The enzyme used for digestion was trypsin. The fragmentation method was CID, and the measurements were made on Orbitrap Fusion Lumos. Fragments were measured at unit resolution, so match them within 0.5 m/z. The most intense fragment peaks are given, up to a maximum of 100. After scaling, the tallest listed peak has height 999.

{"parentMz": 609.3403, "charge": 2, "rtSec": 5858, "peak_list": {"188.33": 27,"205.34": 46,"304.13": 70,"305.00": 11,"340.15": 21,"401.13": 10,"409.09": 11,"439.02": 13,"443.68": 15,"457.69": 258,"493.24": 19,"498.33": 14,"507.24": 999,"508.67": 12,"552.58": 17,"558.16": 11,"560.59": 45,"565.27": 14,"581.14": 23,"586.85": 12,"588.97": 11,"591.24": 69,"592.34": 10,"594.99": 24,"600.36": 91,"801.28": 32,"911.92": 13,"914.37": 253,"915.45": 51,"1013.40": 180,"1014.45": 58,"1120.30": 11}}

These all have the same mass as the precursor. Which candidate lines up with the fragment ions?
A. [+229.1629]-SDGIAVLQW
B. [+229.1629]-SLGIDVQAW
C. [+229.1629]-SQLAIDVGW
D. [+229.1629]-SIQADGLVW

D = [+229.1629]-SIQADGLVW. Ion matches (b and y): 2 for A, 3 for B, 4 for C and 7 for D.

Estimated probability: 99%
Annotation: 304.13 y2, 801.28 b6, 914.37 b7, 1013.40 b8, 600.36 precursor-H2O²⁺, 915.45 b7 isotope, 1014.45 b8 isotope